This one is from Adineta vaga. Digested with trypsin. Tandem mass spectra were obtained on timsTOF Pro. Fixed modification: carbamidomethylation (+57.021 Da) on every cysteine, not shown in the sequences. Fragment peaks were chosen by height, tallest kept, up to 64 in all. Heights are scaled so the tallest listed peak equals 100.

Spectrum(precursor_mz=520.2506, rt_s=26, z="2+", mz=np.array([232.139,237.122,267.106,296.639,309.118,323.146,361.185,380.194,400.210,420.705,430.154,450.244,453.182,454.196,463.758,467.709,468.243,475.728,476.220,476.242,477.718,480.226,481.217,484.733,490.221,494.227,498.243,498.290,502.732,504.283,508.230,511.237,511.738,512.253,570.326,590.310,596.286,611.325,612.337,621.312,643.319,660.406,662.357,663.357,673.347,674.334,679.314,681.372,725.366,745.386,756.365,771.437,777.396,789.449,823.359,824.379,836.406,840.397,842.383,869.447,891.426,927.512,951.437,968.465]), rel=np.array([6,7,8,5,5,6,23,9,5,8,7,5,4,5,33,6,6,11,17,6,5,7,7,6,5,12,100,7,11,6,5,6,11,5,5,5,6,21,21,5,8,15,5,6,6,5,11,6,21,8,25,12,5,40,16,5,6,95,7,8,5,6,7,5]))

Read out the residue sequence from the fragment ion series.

In neutral form, the 2+ precursor at m/z 520.2506 has a mass of 1038.487 Da.

The y ladder begins at 19.018 (water plus a proton) and is read from the C-terminus:
y2 232.139: +213.121 = a gap that fits G + R, or N + V (order open)
y3 361.185: +129.046 = E
y4 498.243: +137.058 = H
y5 611.325: +113.082 = L/I
y6 725.366: +114.041 = N
y7 840.397: +115.031 = D
y8 968.465: +128.068 = Q
MH+ exceeds the last y ion by 71.03, corresponding to A

The steps fix AQDNLHE<213.121>, where a mass stands for residues that they leave open. L is written for L/I.

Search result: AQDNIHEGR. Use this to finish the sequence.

The gap of 213.121 is GR, calculated 213.123.
The peptide's calculated mass is 1038.484 Da.

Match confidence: high
Labelled peaks:
  498.243 y4
  840.397 y7
  361.185 y3
  611.325 y5
  725.366 y6
  476.220 y8-NH3++
  823.359 y7-NH3
  679.314 b6
  511.738 parent-NH3++
  475.728 y8-H2O++
  380.194 IHE internal
  420.705 y7++
  481.217 y4-NH3
  951.437 y8-NH3
  480.226 y4-H2O
  484.733 y8++
  511.237 parent-H2O++
  232.139 y2
  968.465 y8